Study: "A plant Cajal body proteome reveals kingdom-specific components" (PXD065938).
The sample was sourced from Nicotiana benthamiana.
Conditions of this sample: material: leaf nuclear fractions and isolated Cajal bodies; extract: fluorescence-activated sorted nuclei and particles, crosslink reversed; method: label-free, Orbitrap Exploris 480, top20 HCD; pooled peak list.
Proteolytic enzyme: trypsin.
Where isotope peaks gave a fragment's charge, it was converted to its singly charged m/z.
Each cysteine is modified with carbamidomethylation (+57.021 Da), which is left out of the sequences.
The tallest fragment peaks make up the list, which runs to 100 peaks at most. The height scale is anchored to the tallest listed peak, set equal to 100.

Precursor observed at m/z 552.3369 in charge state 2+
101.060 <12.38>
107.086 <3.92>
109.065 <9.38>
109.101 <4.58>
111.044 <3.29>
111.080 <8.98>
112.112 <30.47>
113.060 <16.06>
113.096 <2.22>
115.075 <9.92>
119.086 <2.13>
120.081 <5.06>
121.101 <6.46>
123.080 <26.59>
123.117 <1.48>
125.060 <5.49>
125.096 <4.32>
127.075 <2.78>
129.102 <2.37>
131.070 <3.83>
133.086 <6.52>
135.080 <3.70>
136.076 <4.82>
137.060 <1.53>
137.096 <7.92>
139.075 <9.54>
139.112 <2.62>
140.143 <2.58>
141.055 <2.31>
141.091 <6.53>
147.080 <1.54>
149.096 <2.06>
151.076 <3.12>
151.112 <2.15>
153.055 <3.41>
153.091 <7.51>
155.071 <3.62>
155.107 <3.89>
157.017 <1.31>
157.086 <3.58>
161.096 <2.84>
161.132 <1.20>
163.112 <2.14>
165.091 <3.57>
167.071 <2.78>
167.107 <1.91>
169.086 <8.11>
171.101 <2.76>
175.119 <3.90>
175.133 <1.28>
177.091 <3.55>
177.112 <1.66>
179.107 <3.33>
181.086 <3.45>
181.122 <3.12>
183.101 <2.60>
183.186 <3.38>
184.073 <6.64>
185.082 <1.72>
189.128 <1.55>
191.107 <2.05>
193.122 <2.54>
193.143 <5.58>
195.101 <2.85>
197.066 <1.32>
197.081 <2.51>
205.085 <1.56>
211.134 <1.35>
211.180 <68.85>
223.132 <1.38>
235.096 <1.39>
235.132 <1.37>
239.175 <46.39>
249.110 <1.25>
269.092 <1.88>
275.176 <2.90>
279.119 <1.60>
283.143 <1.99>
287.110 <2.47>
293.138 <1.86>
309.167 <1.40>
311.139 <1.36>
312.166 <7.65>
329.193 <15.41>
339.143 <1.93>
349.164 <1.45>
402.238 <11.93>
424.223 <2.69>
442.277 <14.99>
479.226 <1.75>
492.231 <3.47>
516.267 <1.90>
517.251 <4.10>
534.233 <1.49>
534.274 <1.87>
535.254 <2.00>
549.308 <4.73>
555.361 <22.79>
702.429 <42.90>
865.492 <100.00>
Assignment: [+26.0157]-VLYFLLPGR (confidence 0.85) / something unlisted (confidence 0.15)
Mods: an acetaldehyde adduct on the N-terminus
Mass error: +4.8 ppm
Neutral mass: 1102.659 Da
Stretches of unproven order: V1-L2, P7-G8
Assigned peaks:
120.081  imm. F
136.076  imm. Y
175.119  y1
211.180  a2
239.175  b2
283.143  int(YF-CO)
311.139  int(YF)
312.166  y3-NH3
329.193  y3
402.238  b3
424.223  int(LYF)
442.277  y4
549.308  b4
555.361  y5
702.429  y6
865.492  y7